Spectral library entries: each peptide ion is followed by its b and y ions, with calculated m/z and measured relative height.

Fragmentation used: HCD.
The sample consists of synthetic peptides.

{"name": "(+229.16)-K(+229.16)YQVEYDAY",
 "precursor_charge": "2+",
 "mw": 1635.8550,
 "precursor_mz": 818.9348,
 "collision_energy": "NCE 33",
 "m_z": [182.081, 253.118, 368.145, 489.313, 553.834, 587.428, 635.366, 692.879, 728.398, 750.491, 878.550, 977.618, 1106.661],
 "h": [0.10, 0.07, 0.01, 0.21, 0.60, 0.05, 0.14, 1.00, 0.19, 0.02, 0.04, 0.03, 0.04],
 "ann": ["y1", "y2", "y3", "b4^2", "b5^2", "b1", "b6^2", "b7^2", "b8^2", "b2", "b3", "b4", "b5"]}

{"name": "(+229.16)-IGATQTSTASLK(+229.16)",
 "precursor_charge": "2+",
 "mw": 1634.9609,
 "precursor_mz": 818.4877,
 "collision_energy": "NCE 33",
 "m_z": [343.254, 376.276, 400.276, 471.313, 489.360, 572.361, 576.392, 647.429, 700.419, 748.477, 801.467, 835.509, 888.499, 936.556, 989.547, 1060.584, 1064.615, 1147.616, 1165.663, 1236.700, 1260.700, 1293.721],
 "h": [0.99, 1.00, 0.37, 0.56, 0.31, 0.33, 0.47, 0.24, 0.32, 0.19, 0.25, 0.30, 0.13, 0.27, 0.11, 0.14, 0.12, 0.13, 0.18, 0.05, 0.08, 0.33],
 "ann": ["b1", "y1", "b2", "b3", "y2", "b4", "y3", "y4", "b5", "y5", "b6", "y6", "b7", "y7", "b8", "b9", "y8", "b10", "y9", "y10", "b11", "y11"]}

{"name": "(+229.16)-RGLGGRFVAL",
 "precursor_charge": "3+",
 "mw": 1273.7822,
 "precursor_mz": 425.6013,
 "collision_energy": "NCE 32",
 "m_z": [132.102, 193.639, 203.139, 222.150, 278.692, 307.203, 335.714, 413.764, 487.298, 536.833, 572.351, 662.398, 719.420, 832.504, 889.525],
 "h": [1.00, 0.30, 0.59, 0.16, 0.03, 0.05, 0.05, 0.16, 0.08, 0.14, 0.14, 0.05, 0.19, 0.05, 0.08],
 "ann": ["y1", "b1^2", "y2", "b2^2", "b3^2", "b4^2", "b5^2", "b6^2", "b7^2", "b8^2", "b9^2", "y6", "y7", "y8", "y9"]}